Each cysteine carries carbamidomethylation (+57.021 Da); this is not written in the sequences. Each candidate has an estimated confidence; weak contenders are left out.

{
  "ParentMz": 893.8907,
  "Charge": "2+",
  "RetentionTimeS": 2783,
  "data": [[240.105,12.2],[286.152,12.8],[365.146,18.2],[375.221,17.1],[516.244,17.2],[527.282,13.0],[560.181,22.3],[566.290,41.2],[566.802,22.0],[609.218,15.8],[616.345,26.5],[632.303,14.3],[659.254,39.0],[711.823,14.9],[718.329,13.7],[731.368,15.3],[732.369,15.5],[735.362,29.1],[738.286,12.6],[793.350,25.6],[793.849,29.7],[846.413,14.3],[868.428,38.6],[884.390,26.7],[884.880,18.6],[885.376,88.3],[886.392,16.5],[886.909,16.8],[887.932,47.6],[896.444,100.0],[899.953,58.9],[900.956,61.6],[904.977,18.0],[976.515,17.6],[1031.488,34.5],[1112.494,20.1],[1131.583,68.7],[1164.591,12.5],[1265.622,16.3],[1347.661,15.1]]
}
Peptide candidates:
1. NSYEDFYHDEIAQR (very strong)
Mods: none; Chemical formula: C78H107N21O28; Theoretical neutral mass: 1785.7594 Da; Error: +4.1 ppm; Cleavages seen: 7 of 13; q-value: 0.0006; Neutral mass: 1785.767 Da
Marked peaks: y5 (616.345), y6 +D (731.368), y7 +H (868.428), y8 +Y (1031.488), y8²⁺ (516.244), y11²⁺ +EDF (711.823), y12²⁺ +Y (793.350), b3 +NSY (365.146), b5 +ED (609.218), y2-NH3 (286.152), b6-H2O (738.286), precursor-H2O²⁺ (884.880), precursor-NH3²⁺ (885.376), y12²⁺+i (793.849)

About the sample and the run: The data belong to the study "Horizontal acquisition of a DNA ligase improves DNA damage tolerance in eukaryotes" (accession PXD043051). The sample was obtained from Adineta vaga. Experimental condition: material: whole animal soluble protein extract. Protease for the digest: trypsin. What were the spectra measured on? timsTOF Pro.